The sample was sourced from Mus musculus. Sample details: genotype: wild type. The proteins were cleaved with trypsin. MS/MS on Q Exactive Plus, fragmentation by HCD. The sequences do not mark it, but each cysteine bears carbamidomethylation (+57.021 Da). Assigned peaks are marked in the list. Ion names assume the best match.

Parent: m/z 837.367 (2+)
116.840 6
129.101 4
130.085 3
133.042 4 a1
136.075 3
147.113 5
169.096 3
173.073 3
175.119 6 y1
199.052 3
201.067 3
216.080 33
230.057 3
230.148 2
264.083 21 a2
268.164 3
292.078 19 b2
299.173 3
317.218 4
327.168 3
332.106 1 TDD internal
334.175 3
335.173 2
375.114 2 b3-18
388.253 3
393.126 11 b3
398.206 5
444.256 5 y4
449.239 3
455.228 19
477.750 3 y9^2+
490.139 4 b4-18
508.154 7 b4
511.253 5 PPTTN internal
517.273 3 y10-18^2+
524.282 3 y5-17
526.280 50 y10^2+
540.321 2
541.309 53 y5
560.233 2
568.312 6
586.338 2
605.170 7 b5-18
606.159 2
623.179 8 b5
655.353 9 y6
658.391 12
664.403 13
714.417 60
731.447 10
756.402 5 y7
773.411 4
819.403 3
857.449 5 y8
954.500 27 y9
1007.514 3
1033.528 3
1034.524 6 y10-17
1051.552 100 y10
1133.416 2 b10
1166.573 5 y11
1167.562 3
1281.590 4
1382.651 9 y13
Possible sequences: {"CMTDDPPTTNPPTAR": "99%"}
Modifications: only the fixed ones; Chemical formula: C67H108N20O26S2; Explained intensity: 60%; Bonds covered: 11 of 14; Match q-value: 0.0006; From protein: NADH dehydrogenase [ubiquinone] 1 alpha subcomplex subunit 12 (Ndufa12, Q7TMF3); Neutral mass: 1672.719 Da; Peptide ends: one end was not made by the enzyme; Residues whose order the peaks leave open: C1-M2, P12-A14